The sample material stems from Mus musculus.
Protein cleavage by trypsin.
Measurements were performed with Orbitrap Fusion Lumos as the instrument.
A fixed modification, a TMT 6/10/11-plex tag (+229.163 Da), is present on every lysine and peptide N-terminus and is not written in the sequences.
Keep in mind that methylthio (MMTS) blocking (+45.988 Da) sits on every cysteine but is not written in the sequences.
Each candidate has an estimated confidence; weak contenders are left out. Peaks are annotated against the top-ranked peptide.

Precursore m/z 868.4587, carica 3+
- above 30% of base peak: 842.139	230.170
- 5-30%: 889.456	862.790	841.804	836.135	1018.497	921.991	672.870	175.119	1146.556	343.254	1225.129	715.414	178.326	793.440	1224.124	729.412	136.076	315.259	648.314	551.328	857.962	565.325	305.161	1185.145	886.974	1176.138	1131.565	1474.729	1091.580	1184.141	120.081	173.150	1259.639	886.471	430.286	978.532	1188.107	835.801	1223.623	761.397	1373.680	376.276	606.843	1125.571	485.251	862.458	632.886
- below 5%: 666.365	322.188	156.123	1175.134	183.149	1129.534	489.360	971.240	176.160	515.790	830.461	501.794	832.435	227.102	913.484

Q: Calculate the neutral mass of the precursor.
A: 2602.354 Da, which is the difference m/z − 1.00728 multiplied by 3.

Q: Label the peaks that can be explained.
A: [(120.081, "imm F"), (136.076, "imm Y"), (175.119, "y1+"), (230.170, "cleaved tag"), (305.161, "y2-NH3+"), (315.259, "a1+"), (322.188, "y2+"), (343.254, "b1+"), (430.286, "b2+"), (485.251, "y3+"), (515.790, "b4++"), (565.325, "b5++"), (606.843, "b6-H2O++"), (648.314, "y4+"), (672.870, "b7++"), (729.412, "b8++"), (761.397, "y5+"), (793.440, "b9++"), (832.435, "y6+"), (835.801, "precursor-H3PO4+++"), (857.962, "b10++"), (862.458, "precursor-H2O+++"), (862.790, "precursor-NH3+++"), (886.471, "b11++"), (886.974, "b11++ isotope"), (889.456, "y7+"), (913.484, "b12-NH3++"), (921.991, "b12++"), (978.532, "b13++"), (1018.497, "y8+"), (1129.534, "y9-NH3+"), (1146.556, "y9+"), (1259.639, "y10+"), (1373.680, "y11+"), (1474.729, "y12+")]

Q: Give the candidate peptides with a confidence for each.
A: LSY(+79.97)KVTNLQEGAIYYFR
Confidence in the match: 0.99

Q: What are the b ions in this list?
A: b1, b2, b4, b5, b7, b8, b9, b10, b11, b12 and b13.

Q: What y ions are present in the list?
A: y1, y2, y3, y4, y5, y6, y7, y8, y9, y10, y11 and y12.

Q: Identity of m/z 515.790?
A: Peak m/z 515.790 -> b4++: the first 4 residues (LSYK), charge 2+.

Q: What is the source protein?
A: Titin (Ttn, A2ASS6), residues 28123 to 28139.